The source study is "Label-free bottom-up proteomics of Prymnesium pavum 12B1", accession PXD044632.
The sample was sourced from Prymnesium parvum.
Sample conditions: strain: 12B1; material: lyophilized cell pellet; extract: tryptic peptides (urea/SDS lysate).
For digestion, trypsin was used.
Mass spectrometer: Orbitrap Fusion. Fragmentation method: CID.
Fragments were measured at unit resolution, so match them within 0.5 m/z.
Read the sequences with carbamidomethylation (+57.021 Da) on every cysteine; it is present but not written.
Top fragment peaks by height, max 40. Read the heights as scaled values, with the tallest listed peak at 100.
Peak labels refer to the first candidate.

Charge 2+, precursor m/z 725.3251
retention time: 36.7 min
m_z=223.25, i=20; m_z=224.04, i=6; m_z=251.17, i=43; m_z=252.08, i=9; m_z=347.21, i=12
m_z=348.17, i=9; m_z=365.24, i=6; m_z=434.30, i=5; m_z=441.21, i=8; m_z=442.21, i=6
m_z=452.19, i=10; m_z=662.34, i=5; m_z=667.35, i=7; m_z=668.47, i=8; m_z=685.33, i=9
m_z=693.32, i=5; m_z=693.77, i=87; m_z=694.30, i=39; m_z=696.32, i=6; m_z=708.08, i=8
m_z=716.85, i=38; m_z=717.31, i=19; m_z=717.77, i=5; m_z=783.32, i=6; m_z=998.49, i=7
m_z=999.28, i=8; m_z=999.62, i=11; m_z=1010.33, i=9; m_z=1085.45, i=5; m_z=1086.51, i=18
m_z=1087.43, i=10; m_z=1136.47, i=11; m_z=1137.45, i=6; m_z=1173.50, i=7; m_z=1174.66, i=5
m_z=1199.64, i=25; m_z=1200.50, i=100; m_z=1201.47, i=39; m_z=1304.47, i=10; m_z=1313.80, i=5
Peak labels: 223.25 = a2; 251.17 = b2; 347.21 = b3-H2O; 365.24 = b3; 434.30 = b4-H2O; 441.21 = y3; 452.19 = b4; 667.35 = y5; 696.32 = b6; 717.31 = p-NH3++; 783.32 = b7; 998.49 = y8; 1085.45 = y9; 1199.64 = y10
Peptide: HINSPM[+15.9949]SPEYMK 99%
Elemental formula: C62H96N16O20S2; Precursor mass error: -4.9 ppm; Share of listed intensity explained: 28%; Cleavages seen: 6 of 11; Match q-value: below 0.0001; Neutral mass: 1448.636 Da; Residues whose order the peaks leave open: H1-I2, P5-M6, P8-E9, Y10-K12